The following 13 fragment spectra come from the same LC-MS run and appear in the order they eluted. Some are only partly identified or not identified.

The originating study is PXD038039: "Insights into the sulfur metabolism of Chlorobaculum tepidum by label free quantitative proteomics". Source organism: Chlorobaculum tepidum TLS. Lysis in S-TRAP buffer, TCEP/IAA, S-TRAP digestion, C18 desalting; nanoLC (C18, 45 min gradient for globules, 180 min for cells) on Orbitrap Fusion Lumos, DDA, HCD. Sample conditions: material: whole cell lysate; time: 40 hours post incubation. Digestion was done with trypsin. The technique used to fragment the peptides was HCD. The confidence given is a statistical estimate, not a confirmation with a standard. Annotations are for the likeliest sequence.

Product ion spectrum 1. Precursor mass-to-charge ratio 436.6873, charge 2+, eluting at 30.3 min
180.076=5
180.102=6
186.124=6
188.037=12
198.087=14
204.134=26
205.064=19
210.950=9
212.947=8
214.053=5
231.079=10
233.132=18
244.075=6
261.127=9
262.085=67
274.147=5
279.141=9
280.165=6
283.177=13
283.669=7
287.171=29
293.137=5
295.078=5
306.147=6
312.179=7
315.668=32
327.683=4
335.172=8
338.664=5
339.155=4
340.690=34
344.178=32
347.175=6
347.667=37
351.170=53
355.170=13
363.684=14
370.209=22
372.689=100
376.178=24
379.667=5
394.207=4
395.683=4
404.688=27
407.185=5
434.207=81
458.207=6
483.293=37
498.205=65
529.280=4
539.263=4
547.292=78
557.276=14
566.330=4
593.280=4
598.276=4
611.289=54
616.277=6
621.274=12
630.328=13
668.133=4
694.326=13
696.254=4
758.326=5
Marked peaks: no ion series assigned
Ranked matches: none found
Neutral mass: 871.360 Da

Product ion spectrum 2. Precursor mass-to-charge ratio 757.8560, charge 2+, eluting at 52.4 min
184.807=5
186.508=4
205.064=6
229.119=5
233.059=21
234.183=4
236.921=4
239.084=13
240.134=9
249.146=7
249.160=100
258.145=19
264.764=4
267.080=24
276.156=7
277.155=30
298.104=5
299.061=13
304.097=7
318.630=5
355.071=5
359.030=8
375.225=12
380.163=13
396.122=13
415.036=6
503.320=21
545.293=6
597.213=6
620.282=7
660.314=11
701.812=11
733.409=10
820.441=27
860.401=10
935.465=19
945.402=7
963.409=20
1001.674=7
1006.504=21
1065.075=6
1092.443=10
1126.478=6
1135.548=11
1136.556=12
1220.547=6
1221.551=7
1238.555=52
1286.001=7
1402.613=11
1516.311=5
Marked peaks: no ion series assigned
Ranked matches: none found
Neutral mass: 1513.697 Da

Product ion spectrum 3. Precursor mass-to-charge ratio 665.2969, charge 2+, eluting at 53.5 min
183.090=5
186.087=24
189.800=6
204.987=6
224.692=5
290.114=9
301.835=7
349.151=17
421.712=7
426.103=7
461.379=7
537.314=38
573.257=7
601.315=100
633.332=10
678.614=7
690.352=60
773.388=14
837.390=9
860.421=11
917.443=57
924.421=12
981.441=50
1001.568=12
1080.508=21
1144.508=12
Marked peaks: no ion series assigned
Ranked matches: unknown
Neutral mass: 1328.579 Da

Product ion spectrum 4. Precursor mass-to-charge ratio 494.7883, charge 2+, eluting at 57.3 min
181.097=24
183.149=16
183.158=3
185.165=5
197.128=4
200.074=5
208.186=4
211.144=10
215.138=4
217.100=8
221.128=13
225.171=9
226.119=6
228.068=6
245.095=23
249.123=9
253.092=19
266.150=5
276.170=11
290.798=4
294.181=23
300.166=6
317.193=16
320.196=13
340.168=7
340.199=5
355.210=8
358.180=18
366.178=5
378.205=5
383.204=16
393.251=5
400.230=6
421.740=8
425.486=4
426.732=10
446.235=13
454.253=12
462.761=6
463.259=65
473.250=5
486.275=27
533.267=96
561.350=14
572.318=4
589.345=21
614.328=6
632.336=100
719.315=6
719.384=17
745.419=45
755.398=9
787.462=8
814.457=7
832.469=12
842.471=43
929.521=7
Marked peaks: 400.230 = y3, 719.384 = y6, 832.469 = y7, 589.345 = b5, 814.457 = b7, 383.204 = y3-NH3, 473.250 = b4-NH3, 572.318 = b5-NH3, 561.350 = a5, 486.275 = prec-NH3++
Ranked matches:
* RIGYVPQR (favoured, 80%)
Neutral mass: 987.562 Da
Probable second peptide in the scan: M[Oxidation]PLVSEAAR/2 at m/z 495.26, with 245.095 = b2, 317.193 = y3, 358.180 = b3, 446.235 = y4, 533.267 = y5, 632.336 = y6, 745.419 = y7, 842.471 = y8

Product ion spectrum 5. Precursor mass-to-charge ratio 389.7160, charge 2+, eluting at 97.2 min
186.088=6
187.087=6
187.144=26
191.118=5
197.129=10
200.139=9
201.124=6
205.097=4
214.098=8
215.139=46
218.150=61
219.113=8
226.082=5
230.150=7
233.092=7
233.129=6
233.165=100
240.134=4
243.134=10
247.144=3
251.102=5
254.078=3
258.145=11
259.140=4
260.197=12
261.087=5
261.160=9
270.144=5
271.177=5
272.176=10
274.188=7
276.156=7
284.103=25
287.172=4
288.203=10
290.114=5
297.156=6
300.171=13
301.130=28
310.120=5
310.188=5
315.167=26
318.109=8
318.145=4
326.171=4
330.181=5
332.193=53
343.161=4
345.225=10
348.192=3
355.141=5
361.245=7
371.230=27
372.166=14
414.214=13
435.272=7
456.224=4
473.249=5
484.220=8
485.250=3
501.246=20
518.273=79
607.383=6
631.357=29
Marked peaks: no ion series assigned
Ranked matches: no peptide assigned
Neutral mass: 777.417 Da

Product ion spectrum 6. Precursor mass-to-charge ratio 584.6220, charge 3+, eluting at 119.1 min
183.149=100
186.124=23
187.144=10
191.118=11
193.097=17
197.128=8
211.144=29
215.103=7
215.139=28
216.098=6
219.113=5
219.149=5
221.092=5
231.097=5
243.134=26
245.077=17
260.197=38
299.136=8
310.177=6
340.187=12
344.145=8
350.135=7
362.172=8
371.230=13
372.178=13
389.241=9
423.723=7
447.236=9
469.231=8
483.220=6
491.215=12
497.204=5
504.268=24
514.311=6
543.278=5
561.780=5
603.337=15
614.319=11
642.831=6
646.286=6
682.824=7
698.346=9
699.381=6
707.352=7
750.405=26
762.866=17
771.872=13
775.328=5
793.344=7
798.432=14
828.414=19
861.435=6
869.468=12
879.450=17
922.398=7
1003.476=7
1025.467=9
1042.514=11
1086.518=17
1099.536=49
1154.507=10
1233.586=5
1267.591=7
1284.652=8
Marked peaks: no ion series assigned
Ranked matches: none found
Neutral mass: 1750.844 Da

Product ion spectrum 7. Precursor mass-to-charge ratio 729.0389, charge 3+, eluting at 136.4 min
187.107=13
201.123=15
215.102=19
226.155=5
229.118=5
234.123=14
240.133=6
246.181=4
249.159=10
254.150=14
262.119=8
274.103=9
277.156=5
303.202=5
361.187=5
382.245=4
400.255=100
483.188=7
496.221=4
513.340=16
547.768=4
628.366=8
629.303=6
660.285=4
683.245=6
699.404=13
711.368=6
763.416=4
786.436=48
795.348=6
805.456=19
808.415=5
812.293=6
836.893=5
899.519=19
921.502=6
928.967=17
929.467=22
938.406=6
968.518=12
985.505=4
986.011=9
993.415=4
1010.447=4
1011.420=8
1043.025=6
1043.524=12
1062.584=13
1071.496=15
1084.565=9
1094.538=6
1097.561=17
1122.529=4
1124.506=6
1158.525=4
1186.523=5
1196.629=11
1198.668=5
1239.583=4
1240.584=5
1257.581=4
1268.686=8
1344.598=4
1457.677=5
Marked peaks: no ion series assigned
Ranked matches: no reliable match
Neutral mass: 2184.095 Da

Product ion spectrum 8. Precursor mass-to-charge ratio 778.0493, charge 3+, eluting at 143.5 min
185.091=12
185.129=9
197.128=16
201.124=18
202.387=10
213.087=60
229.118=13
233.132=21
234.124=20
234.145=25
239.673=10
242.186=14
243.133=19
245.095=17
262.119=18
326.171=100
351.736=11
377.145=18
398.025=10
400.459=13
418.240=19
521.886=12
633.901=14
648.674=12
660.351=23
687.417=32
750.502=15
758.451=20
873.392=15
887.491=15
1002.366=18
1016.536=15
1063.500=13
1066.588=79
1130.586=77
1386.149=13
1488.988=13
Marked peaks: 418.240 = y4, 687.417 = y7, 758.451 = y8, 887.491 = y9, 1016.536 = y10
Ranked matches:
* GMSPAESAAKEAWEEAGIVGSVR (uncertain, 60%)
Neutral mass: 2331.126 Da

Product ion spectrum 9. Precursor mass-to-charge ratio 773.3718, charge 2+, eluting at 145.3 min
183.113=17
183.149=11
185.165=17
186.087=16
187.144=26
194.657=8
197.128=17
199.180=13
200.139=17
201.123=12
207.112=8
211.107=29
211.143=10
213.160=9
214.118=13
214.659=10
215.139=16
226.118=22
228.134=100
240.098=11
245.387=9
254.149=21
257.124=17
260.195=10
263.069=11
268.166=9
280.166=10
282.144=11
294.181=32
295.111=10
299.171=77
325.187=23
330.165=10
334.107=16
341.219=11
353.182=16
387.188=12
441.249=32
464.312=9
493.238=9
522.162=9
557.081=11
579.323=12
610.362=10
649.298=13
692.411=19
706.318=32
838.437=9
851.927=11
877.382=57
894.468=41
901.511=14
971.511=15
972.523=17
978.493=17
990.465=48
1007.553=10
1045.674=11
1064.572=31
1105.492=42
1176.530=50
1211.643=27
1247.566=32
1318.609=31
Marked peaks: no ion series assigned
Ranked matches: no reliable match
Neutral mass: 1544.729 Da
Seems to contain ions of: ADM[Oxidation]FGLSDLYQLR/2 at m/z 772.87, with 334.107 = b3, 579.323 = y4, 692.411 = y5, 894.468 = y7, 1007.553 = y8, 1064.572 = y9, 1211.643 = y10

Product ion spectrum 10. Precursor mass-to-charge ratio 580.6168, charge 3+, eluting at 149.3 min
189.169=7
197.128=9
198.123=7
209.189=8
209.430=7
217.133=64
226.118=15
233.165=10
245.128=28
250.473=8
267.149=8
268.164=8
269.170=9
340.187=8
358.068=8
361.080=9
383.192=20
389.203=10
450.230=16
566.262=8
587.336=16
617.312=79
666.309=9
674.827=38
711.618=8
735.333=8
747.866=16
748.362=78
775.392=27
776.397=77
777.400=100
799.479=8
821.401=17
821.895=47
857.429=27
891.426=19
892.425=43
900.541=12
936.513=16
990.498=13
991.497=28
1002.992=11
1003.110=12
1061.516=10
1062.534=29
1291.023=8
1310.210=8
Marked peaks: no ion series assigned
Ranked matches: no peptide assigned
Neutral mass: 1738.829 Da

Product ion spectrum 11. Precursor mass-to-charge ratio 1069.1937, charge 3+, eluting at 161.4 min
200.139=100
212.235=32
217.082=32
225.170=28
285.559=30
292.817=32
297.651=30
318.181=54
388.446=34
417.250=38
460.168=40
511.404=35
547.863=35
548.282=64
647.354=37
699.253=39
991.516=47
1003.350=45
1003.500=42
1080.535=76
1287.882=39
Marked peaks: no ion series assigned
Ranked matches: unassigned
Neutral mass: 3204.559 Da

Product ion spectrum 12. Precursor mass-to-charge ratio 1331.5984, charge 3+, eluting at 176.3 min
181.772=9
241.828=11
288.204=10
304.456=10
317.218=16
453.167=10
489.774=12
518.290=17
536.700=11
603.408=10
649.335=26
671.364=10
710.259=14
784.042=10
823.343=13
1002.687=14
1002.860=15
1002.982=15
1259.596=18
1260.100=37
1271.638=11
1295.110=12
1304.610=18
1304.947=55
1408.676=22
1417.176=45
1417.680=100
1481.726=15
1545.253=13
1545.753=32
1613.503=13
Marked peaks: no ion series assigned
Ranked matches: unassigned
Neutral mass: 3991.773 Da

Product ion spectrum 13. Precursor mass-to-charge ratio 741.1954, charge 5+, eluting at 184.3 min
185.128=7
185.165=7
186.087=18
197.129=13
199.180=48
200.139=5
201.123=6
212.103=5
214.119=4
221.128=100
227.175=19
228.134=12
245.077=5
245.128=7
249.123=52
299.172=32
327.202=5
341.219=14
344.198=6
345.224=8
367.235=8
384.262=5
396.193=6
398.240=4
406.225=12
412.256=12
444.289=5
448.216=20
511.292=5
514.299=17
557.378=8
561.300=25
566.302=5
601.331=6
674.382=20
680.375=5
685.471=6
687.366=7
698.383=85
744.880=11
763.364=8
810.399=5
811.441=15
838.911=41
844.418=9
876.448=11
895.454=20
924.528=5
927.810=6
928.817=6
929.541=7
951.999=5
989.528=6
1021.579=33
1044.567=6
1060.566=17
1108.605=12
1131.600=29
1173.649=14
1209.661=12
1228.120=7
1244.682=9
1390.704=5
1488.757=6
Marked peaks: no ion series assigned
Ranked matches: unidentified
Neutral mass: 3700.941 Da